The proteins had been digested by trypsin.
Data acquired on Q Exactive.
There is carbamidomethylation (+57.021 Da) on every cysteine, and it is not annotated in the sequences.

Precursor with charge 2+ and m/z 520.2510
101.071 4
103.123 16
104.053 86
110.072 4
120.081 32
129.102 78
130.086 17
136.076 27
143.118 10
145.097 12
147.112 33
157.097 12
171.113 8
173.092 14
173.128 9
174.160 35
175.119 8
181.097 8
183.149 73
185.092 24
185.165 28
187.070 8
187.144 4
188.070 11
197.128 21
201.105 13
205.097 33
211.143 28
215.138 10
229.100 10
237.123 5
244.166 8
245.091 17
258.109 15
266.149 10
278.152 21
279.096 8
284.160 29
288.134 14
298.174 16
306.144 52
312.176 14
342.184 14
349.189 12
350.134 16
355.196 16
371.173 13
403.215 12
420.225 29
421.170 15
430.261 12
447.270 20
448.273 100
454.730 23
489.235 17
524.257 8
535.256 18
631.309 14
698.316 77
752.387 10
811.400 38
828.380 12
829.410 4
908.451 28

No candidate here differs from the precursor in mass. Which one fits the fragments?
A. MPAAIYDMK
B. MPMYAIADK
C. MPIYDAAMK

Candidate C. The b and y ions that match come to 7 for A, 5 for B and 11 for C.

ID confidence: 99%
Peaks accounted for: {"104.053": "M immonium", "129.102": "y1-H2O", "130.086": "y1-NH3", "136.076": "Y immonium", "147.112": "y1", "201.105": "a2", "229.100": "b2", "258.109": "internal-DAA", "278.152": "y2", "342.184": "b3", "349.189": "y3", "350.134": "internal-YDA", "420.225": "y4", "421.170": "internal-YDAA", "454.730": "y8^2", "489.235": "internal-PIYD", "535.256": "y5", "631.309": "internal-PIYDAA", "698.316": "y6", "811.400": "y7", "908.451": "y8"}